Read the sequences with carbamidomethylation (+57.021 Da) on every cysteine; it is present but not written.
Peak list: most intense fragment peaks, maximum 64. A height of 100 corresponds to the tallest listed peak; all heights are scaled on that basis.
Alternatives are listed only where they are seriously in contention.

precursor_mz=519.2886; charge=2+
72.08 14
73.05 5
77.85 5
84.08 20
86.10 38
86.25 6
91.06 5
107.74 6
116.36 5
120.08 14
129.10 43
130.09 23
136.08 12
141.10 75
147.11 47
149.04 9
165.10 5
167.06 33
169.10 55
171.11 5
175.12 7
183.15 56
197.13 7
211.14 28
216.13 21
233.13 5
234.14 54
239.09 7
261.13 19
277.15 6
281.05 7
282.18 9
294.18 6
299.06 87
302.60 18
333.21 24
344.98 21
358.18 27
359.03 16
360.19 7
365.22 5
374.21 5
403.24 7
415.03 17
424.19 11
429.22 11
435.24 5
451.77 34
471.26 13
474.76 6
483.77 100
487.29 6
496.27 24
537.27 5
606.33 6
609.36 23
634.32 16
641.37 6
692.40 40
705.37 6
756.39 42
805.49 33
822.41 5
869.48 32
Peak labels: {"immonium V": 72.08, "immonium K-NH3": 84.08, "immonium L/I": 86.10, "y1-H2O": 129.10, "y1-NH3": 130.09, "immonium Y": 136.08, "a2": 141.10, "y1": 147.11, "b2": 169.10, "internal PL-CO": 183.15, "internal PL": 211.14, "y2-H2O": 216.13, "internal LM(ox)-CO": 233.13, "y2": 234.14, "internal LM(ox)": 261.13, "internal LY": 277.15, "b3": 282.18, "y3": 333.21, "internal PLM(ox)": 358.18, "b4-CH4SO": 365.22, "internal LM(ox)L": 374.21, "y7-CH4SO++": 403.24, "internal M(ox)LY": 424.19, "b4": 429.22, "y7++": 435.24, "y8-CH4SO++": 451.77, "internal PLM(ox)L": 471.26, "y8-H2O++": 474.76, "y8++": 483.77, "precursor-CH4SO++": 487.29, "y4": 496.27, "internal LM(ox)LY": 537.27, "y5": 609.36, "internal PLM(ox)LY": 634.32, "y6-CH4SO": 692.40, "b6": 705.37, "y6": 756.39, "y7": 869.48}
Ranked matches:
- APLM(ox)LYVSK: 99%
Mods: oxidation on M4
Elemental formula: C48H80N10O13S
Monoisotopic mass: 1036.5627 Da
Explained intensity: 74%
Backbone bonds with an ion: 8 of 8
Source protein: Elongation factor 2 (ASPBRDRAFT_400991, A0A1L9UWY7)
Position in protein: 365-373
Protein's organism: Aspergillus brasiliensis
Observed mass: 1036.563 Da
Order not fixed by the main ion series: none

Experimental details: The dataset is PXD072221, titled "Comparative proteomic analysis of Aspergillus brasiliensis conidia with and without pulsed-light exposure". The sample was sourced from Aspergillus brasiliensis CBS 101740. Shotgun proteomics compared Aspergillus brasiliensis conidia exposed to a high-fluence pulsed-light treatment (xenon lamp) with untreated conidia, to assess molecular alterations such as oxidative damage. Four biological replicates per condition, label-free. The sample: strain: CBS 101740; material: conidia; treatment: untreated control; dose: 0 J/cm2. Proteolysis was carried out with trypsin. These spectra were measured on Q Exactive HF.